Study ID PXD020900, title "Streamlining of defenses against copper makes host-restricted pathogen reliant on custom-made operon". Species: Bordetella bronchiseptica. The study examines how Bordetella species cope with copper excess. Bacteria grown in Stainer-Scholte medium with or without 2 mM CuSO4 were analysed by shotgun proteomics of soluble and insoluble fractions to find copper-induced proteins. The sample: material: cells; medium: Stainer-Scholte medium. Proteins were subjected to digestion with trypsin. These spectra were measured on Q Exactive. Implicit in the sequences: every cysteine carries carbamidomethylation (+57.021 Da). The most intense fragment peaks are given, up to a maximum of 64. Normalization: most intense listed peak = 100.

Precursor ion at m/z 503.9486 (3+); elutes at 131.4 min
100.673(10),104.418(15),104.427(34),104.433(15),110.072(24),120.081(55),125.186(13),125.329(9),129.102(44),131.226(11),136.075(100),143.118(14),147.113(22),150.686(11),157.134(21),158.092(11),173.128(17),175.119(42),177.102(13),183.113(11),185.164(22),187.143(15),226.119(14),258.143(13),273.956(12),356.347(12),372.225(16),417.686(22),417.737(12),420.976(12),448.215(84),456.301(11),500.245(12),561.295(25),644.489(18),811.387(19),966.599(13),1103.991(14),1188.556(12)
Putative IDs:
1. KGSVLTLSYLGSER [0.90]
Chemical formula: C66H112N18O22; Theoretical neutral mass: 1508.8199 Da; Mass error: +2.7 ppm; Bond coverage: 5 of 13; Source protein: Enoyl-[acyl-carrier-protein] reductase [NADH] (fabI, A0ABR4RI26); Protein positions: 139-152; Taxon: Bordetella bronchiseptica; Observed mass: 1508.824 Da; Residues whose order the peaks leave open: K1-V4, L5-L7, S8-Y9, G11-E13
Labelled peaks:
y1 175.119
y4 448.215
y5 561.295
y7 811.387
b4 372.225
y1-NH3 158.092
int(LGS) 258.143
immonium Y 136.075